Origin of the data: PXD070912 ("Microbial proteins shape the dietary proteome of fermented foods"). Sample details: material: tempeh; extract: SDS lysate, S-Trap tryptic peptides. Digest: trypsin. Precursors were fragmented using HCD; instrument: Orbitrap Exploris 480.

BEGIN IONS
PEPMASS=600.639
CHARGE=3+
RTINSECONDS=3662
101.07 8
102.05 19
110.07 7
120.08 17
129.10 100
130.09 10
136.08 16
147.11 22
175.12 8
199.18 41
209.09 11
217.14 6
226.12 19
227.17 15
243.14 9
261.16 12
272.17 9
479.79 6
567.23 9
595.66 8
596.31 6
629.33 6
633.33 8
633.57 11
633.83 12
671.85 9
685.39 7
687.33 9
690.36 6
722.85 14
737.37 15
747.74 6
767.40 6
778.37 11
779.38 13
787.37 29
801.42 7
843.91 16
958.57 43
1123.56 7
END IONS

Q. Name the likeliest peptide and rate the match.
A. {"ILEASYDTKFEEINK": "99%"}

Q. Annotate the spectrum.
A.
- 102.05: imm E
- 120.08: imm F
- 129.10: y1-18
- 130.09: y1-17
- 136.08: imm Y
- 147.11: y1
- 199.18: a2
- 227.17: b2
- 243.14: y4-18^2
- 261.16: y2
- 687.33: y11^2
- 722.85: y12^2
- 778.37: y13-18^2
- 779.38: y6
- 787.37: y13^2
- 843.91: y14^2
- 1123.56: y9

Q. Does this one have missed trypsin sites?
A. The missed-cleavage count is 1, with no cut after K9.

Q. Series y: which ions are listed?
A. y1, y2, y6, y9, y11, y12, y13 and y14.